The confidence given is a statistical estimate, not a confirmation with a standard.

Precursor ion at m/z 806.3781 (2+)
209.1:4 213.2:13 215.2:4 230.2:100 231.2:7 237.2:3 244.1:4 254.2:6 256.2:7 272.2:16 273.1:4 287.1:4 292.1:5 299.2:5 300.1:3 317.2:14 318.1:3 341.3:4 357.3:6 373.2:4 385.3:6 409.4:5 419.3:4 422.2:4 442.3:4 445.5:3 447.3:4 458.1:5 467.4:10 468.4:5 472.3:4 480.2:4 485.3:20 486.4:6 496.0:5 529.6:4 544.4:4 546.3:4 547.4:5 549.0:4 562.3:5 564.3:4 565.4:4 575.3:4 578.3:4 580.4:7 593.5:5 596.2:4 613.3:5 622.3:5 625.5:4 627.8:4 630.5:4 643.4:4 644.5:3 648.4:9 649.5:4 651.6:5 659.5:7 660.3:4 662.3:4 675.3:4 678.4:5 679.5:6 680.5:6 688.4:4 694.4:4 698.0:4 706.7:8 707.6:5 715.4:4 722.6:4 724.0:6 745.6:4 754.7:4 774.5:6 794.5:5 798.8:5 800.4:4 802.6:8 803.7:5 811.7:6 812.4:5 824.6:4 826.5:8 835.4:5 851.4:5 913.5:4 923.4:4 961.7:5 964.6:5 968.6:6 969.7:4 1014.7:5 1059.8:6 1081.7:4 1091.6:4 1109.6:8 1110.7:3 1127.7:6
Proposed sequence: ITGITGYEEYPASPN (99%)
PTMs: none
Elemental formula: C72H106N16O26
Theoretical neutral mass: 1610.7464 Da
Precursor mass error: -3.0 ppm
Measured neutral mass: 1610.742 Da
Peptide ends: one end was not made by the enzyme
Order not fixed by the main ion series: I1-T2, T5-E9, P11-A12, P14-N15
Assigned peaks:
213.2 y2-NH3
215.2 b2
230.2 y2
254.2 b3-H2O
272.2 b3
299.2 y3-H2O
317.2 y3
385.3 b4
467.4 y5-H2O
485.3 y5
648.4 y6
649.5 y6 13C
688.4 b7-H2O
964.6 b9
1109.6 b10-H2O
1110.7 b10-H2O 13C

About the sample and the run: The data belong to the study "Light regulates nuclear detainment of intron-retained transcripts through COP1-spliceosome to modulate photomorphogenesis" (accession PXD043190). Sample origin: Arabidopsis thaliana. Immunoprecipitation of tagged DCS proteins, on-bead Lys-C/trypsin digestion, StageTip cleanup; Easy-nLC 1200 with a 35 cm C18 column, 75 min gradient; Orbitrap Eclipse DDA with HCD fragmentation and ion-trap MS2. Recorded for this sample: genotype: DCS4 overexpression (Flag tag); treatment: immunoprecipitation bait DCS4 (Flag tag). Proteolytic enzyme: trypsin. Precursor fragmentation: HCD. The fragment scans are low resolution (about ±0.5 m/z).